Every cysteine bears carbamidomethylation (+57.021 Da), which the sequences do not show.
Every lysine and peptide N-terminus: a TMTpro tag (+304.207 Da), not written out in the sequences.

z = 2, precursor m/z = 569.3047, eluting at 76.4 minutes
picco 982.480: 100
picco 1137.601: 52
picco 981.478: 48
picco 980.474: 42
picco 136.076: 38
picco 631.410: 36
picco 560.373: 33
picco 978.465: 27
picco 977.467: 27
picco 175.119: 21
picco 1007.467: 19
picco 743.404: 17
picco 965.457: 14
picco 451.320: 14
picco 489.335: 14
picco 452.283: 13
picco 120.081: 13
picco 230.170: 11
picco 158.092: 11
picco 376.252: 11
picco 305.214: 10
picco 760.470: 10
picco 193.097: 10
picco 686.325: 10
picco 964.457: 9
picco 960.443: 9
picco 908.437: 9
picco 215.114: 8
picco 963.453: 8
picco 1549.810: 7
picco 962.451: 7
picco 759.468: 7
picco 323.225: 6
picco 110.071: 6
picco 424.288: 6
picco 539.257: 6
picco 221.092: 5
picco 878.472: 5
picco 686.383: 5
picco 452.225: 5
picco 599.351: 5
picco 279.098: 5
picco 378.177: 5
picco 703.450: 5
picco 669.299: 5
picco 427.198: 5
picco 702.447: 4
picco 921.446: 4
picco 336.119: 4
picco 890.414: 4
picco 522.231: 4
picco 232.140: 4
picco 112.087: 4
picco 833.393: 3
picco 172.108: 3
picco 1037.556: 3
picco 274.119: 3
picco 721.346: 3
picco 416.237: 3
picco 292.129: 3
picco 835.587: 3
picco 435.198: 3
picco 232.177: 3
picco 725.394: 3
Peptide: FFSGYGR
ID confidence: confident
Modifications: only the fixed ones
From protein: Serine/arginine-rich splicing factor 6 (Srsf6, Q3TWW8)
Location: 21-27
Organism: Mus musculus
Explained peaks:
picco 982.480: 100 "?"
picco 1137.601: 52 "precursor+"
picco 981.478: 48 "?"
picco 980.474: 42 "?"
picco 136.076: 38 "imm(Y)"
picco 631.410: 36 "?"
picco 560.373: 33 "?"
picco 978.465: 27 "?"
picco 977.467: 27 "?"
picco 175.119: 21 "y1+"
picco 1007.467: 19 "?"
picco 743.404: 17 "b4+"
picco 965.457: 14 "?"
picco 451.320: 14 "?"
picco 489.335: 14 "?"
picco 452.283: 13 "b1+"
picco 120.081: 13 "imm(F)"
picco 230.170: 11 "?"
picco 158.092: 11 "y1-NH3+"
picco 376.252: 11 "?"
picco 305.214: 10 "whole tag"
picco 760.470: 10 "?"
picco 193.097: 10 "?"
picco 686.325: 10 "y6+"
picco 964.457: 9 "?"
picco 960.443: 9 "?"
picco 908.437: 9 "?"
picco 215.114: 8 "y2-NH3+"
picco 963.453: 8 "?"
picco 1549.810: 7 "?"
picco 962.451: 7 "?"
picco 759.468: 7 "?"
picco 323.225: 6 "?"
picco 110.071: 6 "?"
picco 424.288: 6 "a1+"
picco 539.257: 6 "y5+"
picco 221.092: 5 "?"
picco 878.472: 5 "?"
picco 686.383: 5 "b3+"
picco 452.225: 5 "y4+"
picco 599.351: 5 "b2+"
picco 279.098: 5 "?"
picco 378.177: 5 "y3-NH3+"
picco 703.450: 5 "?"
picco 669.299: 5 "y6-NH3+"
picco 427.198: 5 "?"
picco 702.447: 4 "?"
picco 921.446: 4 "?"
picco 336.119: 4 "?"
picco 890.414: 4 "?"
picco 522.231: 4 "y5-NH3+"
picco 232.140: 4 "y2+"
picco 112.087: 4 "imm(R-NH3)"
picco 833.393: 3 "?"
picco 172.108: 3 "?"
picco 1037.556: 3 "?"
picco 274.119: 3 "int FSG-H2O"
picco 721.346: 3 "?"
picco 416.237: 3 "?"
picco 292.129: 3 "int FSG"
picco 835.587: 3 "?"
picco 435.198: 3 "y4-NH3+"
picco 232.177: 3 "?"
picco 725.394: 3 "b4-H2O+"

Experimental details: Sample organism: Mus musculus. Conditions of this sample: material: chondrocytes; extract: total protein (unenriched); fraction: 06. The proteins underwent trypsin digestion. Data were collected on Orbitrap Fusion Lumos.